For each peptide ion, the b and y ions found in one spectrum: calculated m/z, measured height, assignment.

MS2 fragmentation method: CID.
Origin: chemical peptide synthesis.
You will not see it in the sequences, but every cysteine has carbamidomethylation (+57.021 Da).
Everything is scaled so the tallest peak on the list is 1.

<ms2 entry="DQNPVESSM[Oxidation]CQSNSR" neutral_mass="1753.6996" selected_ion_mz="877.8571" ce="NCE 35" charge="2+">
<msms>
  <ion mz="262.151" intensity="0.040" ann="y2"/>
  <ion mz="358.136" intensity="0.140" ann="b3"/>
  <ion mz="376.194" intensity="0.070" ann="y3"/>
  <ion mz="455.188" intensity="0.030" ann="b4"/>
  <ion mz="463.226" intensity="0.270" ann="y4"/>
  <ion mz="536.711" intensity="0.100" ann="y9 2+"/>
  <ion mz="554.257" intensity="0.110" ann="b5"/>
  <ion mz="591.284" intensity="0.120" ann="y5"/>
  <ion mz="601.232" intensity="0.010" ann="y10 2+"/>
  <ion mz="650.766" intensity="0.020" ann="y11 2+"/>
  <ion mz="683.299" intensity="0.360" ann="b6"/>
  <ion mz="699.293" intensity="0.820" ann="y12 2+"/>
  <ion mz="751.315" intensity="0.280" ann="y6"/>
  <ion mz="756.314" intensity="0.770" ann="y13 2+"/>
  <ion mz="770.332" intensity="0.150" ann="b7"/>
  <ion mz="820.344" intensity="0.100" ann="y14 2+"/>
  <ion mz="857.364" intensity="0.070" ann="b8"/>
  <ion mz="898.351" intensity="0.170" ann="y7"/>
  <ion mz="985.383" intensity="0.420" ann="y8"/>
  <ion mz="1004.399" intensity="0.100" ann="b9"/>
  <ion mz="1072.415" intensity="1.000" ann="y9"/>
  <ion mz="1164.430" intensity="0.050" ann="b10"/>
  <ion mz="1201.457" intensity="0.500" ann="y10"/>
  <ion mz="1292.488" intensity="0.130" ann="b11"/>
  <ion mz="1300.526" intensity="0.040" ann="y11"/>
  <ion mz="1379.520" intensity="0.070" ann="b12"/>
  <ion mz="1397.578" intensity="0.460" ann="y12"/>
  <ion mz="1493.563" intensity="0.060" ann="b13"/>
  <ion mz="1511.621" intensity="0.040" ann="y13"/>
  <ion mz="1580.595" intensity="0.030" ann="b14"/>
</msms>
</ms2>

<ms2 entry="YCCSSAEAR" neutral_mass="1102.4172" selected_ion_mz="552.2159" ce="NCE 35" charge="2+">
<msms>
  <ion mz="246.156" intensity="0.050" ann="y2"/>
  <ion mz="324.101" intensity="0.320" ann="b2"/>
  <ion mz="375.199" intensity="0.050" ann="y3"/>
  <ion mz="390.669" intensity="0.020" ann="y7 2+"/>
  <ion mz="446.236" intensity="0.080" ann="y4"/>
  <ion mz="470.684" intensity="0.230" ann="y8 2+"/>
  <ion mz="484.132" intensity="0.150" ann="b3"/>
  <ion mz="533.268" intensity="0.120" ann="y5"/>
  <ion mz="571.164" intensity="0.010" ann="b4"/>
  <ion mz="620.300" intensity="0.260" ann="y6"/>
  <ion mz="658.196" intensity="0.010" ann="b5"/>
  <ion mz="729.233" intensity="0.010" ann="b6"/>
  <ion mz="780.331" intensity="1.000" ann="y7"/>
  <ion mz="858.276" intensity="0.020" ann="b7"/>
  <ion mz="940.361" intensity="0.020" ann="y8"/>
</msms>
</ms2>

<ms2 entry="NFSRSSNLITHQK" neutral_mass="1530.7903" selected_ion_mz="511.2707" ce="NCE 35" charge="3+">
<msms>
  <ion mz="257.143" intensity="0.070" ann="y4 2+"/>
  <ion mz="262.119" intensity="0.060" ann="b2"/>
  <ion mz="275.171" intensity="0.080" ann="y2"/>
  <ion mz="313.685" intensity="0.080" ann="y5 2+"/>
  <ion mz="340.162" intensity="0.040" ann="b6 2+"/>
  <ion mz="349.151" intensity="0.020" ann="b3"/>
  <ion mz="370.227" intensity="0.030" ann="y6 2+"/>
  <ion mz="397.183" intensity="0.050" ann="b7 2+"/>
  <ion mz="412.230" intensity="0.080" ann="y3"/>
  <ion mz="427.248" intensity="0.070" ann="y7 2+"/>
  <ion mz="453.725" intensity="0.130" ann="b8 2+"/>
  <ion mz="470.764" intensity="0.090" ann="y8 2+"/>
  <ion mz="505.252" intensity="0.100" ann="b4"/>
  <ion mz="513.278" intensity="0.030" ann="y4"/>
  <ion mz="514.280" intensity="0.020" ann="y9 2+"/>
  <ion mz="560.791" intensity="0.030" ann="b10 2+"/>
  <ion mz="592.284" intensity="0.050" ann="b5"/>
  <ion mz="626.362" intensity="0.330" ann="y5"/>
  <ion mz="629.320" intensity="0.090" ann="b11 2+"/>
  <ion mz="635.847" intensity="1.000" ann="y11 2+"/>
  <ion mz="679.316" intensity="0.090" ann="b6"/>
  <ion mz="693.350" intensity="0.100" ann="b12 2+"/>
  <ion mz="709.381" intensity="0.130" ann="y12 2+"/>
  <ion mz="739.446" intensity="0.040" ann="y6"/>
  <ion mz="793.359" intensity="0.100" ann="b7"/>
  <ion mz="853.489" intensity="0.030" ann="y7"/>
  <ion mz="906.443" intensity="0.110" ann="b8"/>
</msms>
</ms2>

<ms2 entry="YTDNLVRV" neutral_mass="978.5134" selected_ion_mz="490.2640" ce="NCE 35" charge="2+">
<msms>
  <ion mz="265.118" intensity="0.350" ann="b2"/>
  <ion mz="274.187" intensity="0.500" ann="y2"/>
  <ion mz="373.256" intensity="0.630" ann="y3"/>
  <ion mz="380.145" intensity="0.060" ann="b3"/>
  <ion mz="431.725" intensity="0.610" ann="b7 2+"/>
  <ion mz="494.188" intensity="0.030" ann="b4"/>
  <ion mz="600.383" intensity="0.190" ann="y5"/>
  <ion mz="607.272" intensity="0.190" ann="b5"/>
  <ion mz="706.341" intensity="0.130" ann="b6"/>
  <ion mz="715.410" intensity="1.000" ann="y6"/>
  <ion mz="816.457" intensity="0.170" ann="y7"/>
  <ion mz="862.442" intensity="0.050" ann="b7"/>
</msms>
</ms2>

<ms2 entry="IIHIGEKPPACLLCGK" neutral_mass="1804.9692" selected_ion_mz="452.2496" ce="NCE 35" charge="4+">
<msms>
  <ion mz="204.134" intensity="0.010" ann="y2"/>
  <ion mz="239.128" intensity="0.020" ann="y4 2+"/>
  <ion mz="295.670" intensity="0.030" ann="y5 2+"/>
  <ion mz="352.878" intensity="0.060" ann="b10 3+"/>
  <ion mz="364.165" intensity="0.210" ann="y3"/>
  <ion mz="375.685" intensity="0.090" ann="y6 2+"/>
  <ion mz="406.222" intensity="0.260" ann="b11 3+"/>
  <ion mz="443.893" intensity="0.050" ann="y12 3+"/>
  <ion mz="477.249" intensity="0.350" ann="y4"/>
  <ion mz="481.611" intensity="0.040" ann="b13 3+"/>
  <ion mz="508.257" intensity="0.020" ann="y9 2+"/>
  <ion mz="527.274" intensity="0.240" ann="y14 3+"/>
  <ion mz="528.814" intensity="0.210" ann="b10 2+"/>
  <ion mz="564.969" intensity="1.000" ann="y15 3+"/>
  <ion mz="572.304" intensity="0.030" ann="y10 2+"/>
  <ion mz="590.333" intensity="0.220" ann="y5"/>
  <ion mz="608.829" intensity="0.460" ann="b11 2+"/>
  <ion mz="636.826" intensity="0.010" ann="y11 2+"/>
  <ion mz="663.382" intensity="0.020" ann="b6"/>
  <ion mz="665.336" intensity="0.340" ann="y12 2+"/>
  <ion mz="721.913" intensity="0.150" ann="b13 2+"/>
  <ion mz="750.364" intensity="0.030" ann="y6"/>
</msms>
</ms2>

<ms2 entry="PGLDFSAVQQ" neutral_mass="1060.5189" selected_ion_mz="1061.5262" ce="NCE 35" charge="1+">
<msms>
  <ion mz="383.193" intensity="0.400" ann="b4"/>
  <ion mz="530.261" intensity="0.170" ann="b5"/>
  <ion mz="532.273" intensity="0.040" ann="y5"/>
  <ion mz="617.293" intensity="0.130" ann="b6"/>
  <ion mz="679.341" intensity="0.100" ann="y6"/>
  <ion mz="688.330" intensity="0.320" ann="b7"/>
  <ion mz="787.398" intensity="0.960" ann="b8"/>
  <ion mz="794.368" intensity="0.030" ann="y7"/>
  <ion mz="907.452" intensity="0.030" ann="y8"/>
  <ion mz="915.457" intensity="1.000" ann="b9"/>
  <ion mz="964.473" intensity="0.010" ann="y9"/>
</msms>
</ms2>

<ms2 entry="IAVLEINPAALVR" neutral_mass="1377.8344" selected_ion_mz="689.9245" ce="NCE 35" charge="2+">
<msms>
  <ion mz="274.187" intensity="0.090" ann="y2"/>
  <ion mz="284.197" intensity="0.160" ann="b3"/>
  <ion mz="387.271" intensity="0.170" ann="y3"/>
  <ion mz="397.281" intensity="0.120" ann="b4"/>
  <ion mz="427.266" intensity="0.050" ann="y8 2+"/>
  <ion mz="458.309" intensity="0.110" ann="y4"/>
  <ion mz="526.324" intensity="0.460" ann="b5"/>
  <ion mz="529.346" intensity="0.020" ann="y5"/>
  <ion mz="548.330" intensity="0.070" ann="y10 2+"/>
  <ion mz="597.864" intensity="0.450" ann="y11 2+"/>
  <ion mz="626.398" intensity="0.750" ann="y6"/>
  <ion mz="633.382" intensity="0.050" ann="y12 2+"/>
  <ion mz="639.408" intensity="0.520" ann="b6"/>
  <ion mz="740.441" intensity="1.000" ann="y7"/>
  <ion mz="753.451" intensity="0.330" ann="b7"/>
  <ion mz="850.503" intensity="0.010" ann="b8"/>
  <ion mz="853.525" intensity="0.830" ann="y8"/>
  <ion mz="921.540" intensity="0.090" ann="b9"/>
  <ion mz="982.568" intensity="0.680" ann="y9"/>
  <ion mz="992.578" intensity="0.170" ann="b10"/>
  <ion mz="1095.652" intensity="0.400" ann="y10"/>
  <ion mz="1105.662" intensity="0.130" ann="b11"/>
  <ion mz="1194.720" intensity="0.060" ann="y11"/>
  <ion mz="1204.730" intensity="0.280" ann="b12"/>
</msms>
</ms2>

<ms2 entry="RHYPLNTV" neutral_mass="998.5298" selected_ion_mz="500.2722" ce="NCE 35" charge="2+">
<msms>
  <ion mz="219.134" intensity="0.110" ann="y2"/>
  <ion mz="277.645" intensity="0.010" ann="b4 2+"/>
  <ion mz="294.167" intensity="0.260" ann="b2"/>
  <ion mz="333.177" intensity="0.040" ann="y3"/>
  <ion mz="334.187" intensity="0.040" ann="b5 2+"/>
  <ion mz="391.209" intensity="0.400" ann="b6 2+"/>
  <ion mz="441.733" intensity="1.000" ann="b7 2+"/>
  <ion mz="446.261" intensity="0.020" ann="y4"/>
  <ion mz="457.231" intensity="0.670" ann="b3"/>
  <ion mz="543.314" intensity="0.510" ann="y5"/>
  <ion mz="554.283" intensity="0.020" ann="b4"/>
  <ion mz="667.367" intensity="0.260" ann="b5"/>
  <ion mz="706.377" intensity="0.240" ann="y6"/>
  <ion mz="781.410" intensity="0.270" ann="b6"/>
  <ion mz="882.458" intensity="0.030" ann="b7"/>
</msms>
</ms2>

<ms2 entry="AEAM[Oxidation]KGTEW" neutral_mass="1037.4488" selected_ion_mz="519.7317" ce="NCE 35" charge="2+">
<msms>
  <ion mz="201.087" intensity="0.270" ann="b2"/>
  <ion mz="205.097" intensity="0.400" ann="y1"/>
  <ion mz="272.124" intensity="0.060" ann="b3"/>
  <ion mz="334.140" intensity="0.050" ann="y2"/>
  <ion mz="417.687" intensity="0.060" ann="b8 2+"/>
  <ion mz="419.159" intensity="0.080" ann="b4"/>
  <ion mz="419.692" intensity="0.380" ann="y7 2+"/>
  <ion mz="435.187" intensity="0.020" ann="y3"/>
  <ion mz="484.213" intensity="0.050" ann="y8 2+"/>
  <ion mz="492.209" intensity="0.090" ann="y4"/>
  <ion mz="547.254" intensity="0.060" ann="b5"/>
  <ion mz="604.276" intensity="0.030" ann="b6"/>
  <ion mz="620.304" intensity="0.140" ann="y5"/>
  <ion mz="705.324" intensity="0.170" ann="b7"/>
  <ion mz="767.339" intensity="0.160" ann="y6"/>
  <ion mz="834.366" intensity="1.000" ann="b8"/>
  <ion mz="838.376" intensity="0.760" ann="y7"/>
</msms>
</ms2>

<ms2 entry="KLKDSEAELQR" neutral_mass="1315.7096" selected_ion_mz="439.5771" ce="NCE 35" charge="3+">
<msms>
  <ion mz="175.119" intensity="0.192" ann="y1"/>
  <ion mz="208.634" intensity="0.064" ann="y3 2+"/>
  <ion mz="242.186" intensity="0.085" ann="b2"/>
  <ion mz="243.158" intensity="0.043" ann="b4 2+"/>
  <ion mz="273.156" intensity="0.043" ann="y4 2+"/>
  <ion mz="286.674" intensity="0.106" ann="b5 2+"/>
  <ion mz="303.178" intensity="0.404" ann="y2"/>
  <ion mz="308.674" intensity="0.170" ann="y5 2+"/>
  <ion mz="351.195" intensity="0.085" ann="b6 2+"/>
  <ion mz="370.281" intensity="0.043" ann="b3"/>
  <ion mz="373.196" intensity="0.277" ann="y6 2+"/>
  <ion mz="386.714" intensity="0.149" ann="b7 2+"/>
  <ion mz="416.262" intensity="1.000" ann="y3"/>
  <ion mz="451.235" intensity="0.106" ann="b8 2+"/>
  <ion mz="485.308" intensity="0.128" ann="b4"/>
  <ion mz="507.777" intensity="0.170" ann="b9 2+"/>
  <ion mz="538.273" intensity="0.213" ann="y9 2+"/>
  <ion mz="545.304" intensity="0.702" ann="y4"/>
  <ion mz="571.806" intensity="0.106" ann="b10 2+"/>
  <ion mz="572.340" intensity="0.085" ann="b5"/>
  <ion mz="594.815" intensity="0.596" ann="y10 2+"/>
  <ion mz="616.341" intensity="0.468" ann="y5"/>
  <ion mz="701.383" intensity="0.085" ann="b6"/>
  <ion mz="772.420" intensity="0.043" ann="b7"/>
  <ion mz="901.463" intensity="0.021" ann="b8"/>
  <ion mz="947.443" intensity="0.043" ann="y8"/>
</msms>
</ms2>

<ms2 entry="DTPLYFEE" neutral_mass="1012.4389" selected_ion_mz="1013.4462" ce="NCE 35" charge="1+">
<msms>
  <ion mz="424.171" intensity="0.010" ann="y3"/>
  <ion mz="427.219" intensity="0.030" ann="b4"/>
  <ion mz="587.235" intensity="0.100" ann="y4"/>
  <ion mz="590.282" intensity="0.280" ann="b5"/>
  <ion mz="737.350" intensity="0.340" ann="b6"/>
  <ion mz="797.372" intensity="1.000" ann="y6"/>
  <ion mz="866.393" intensity="0.420" ann="b7"/>
  <ion mz="898.419" intensity="0.080" ann="y7"/>
</msms>
</ms2>

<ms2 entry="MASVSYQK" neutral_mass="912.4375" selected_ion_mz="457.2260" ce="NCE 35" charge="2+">
<msms>
  <ion mz="147.113" intensity="0.021" ann="y1"/>
  <ion mz="203.085" intensity="0.330" ann="b2"/>
  <ion mz="290.117" intensity="0.052" ann="b3"/>
  <ion mz="356.187" intensity="0.021" ann="y6 2+"/>
  <ion mz="389.185" intensity="0.031" ann="b4"/>
  <ion mz="438.235" intensity="0.072" ann="y3"/>
  <ion mz="525.267" intensity="0.227" ann="y4"/>
  <ion mz="624.335" intensity="0.134" ann="y5"/>
  <ion mz="711.367" intensity="1.000" ann="y6"/>
  <ion mz="767.339" intensity="0.031" ann="b7"/>
  <ion mz="782.404" intensity="0.278" ann="y7"/>
</msms>
</ms2>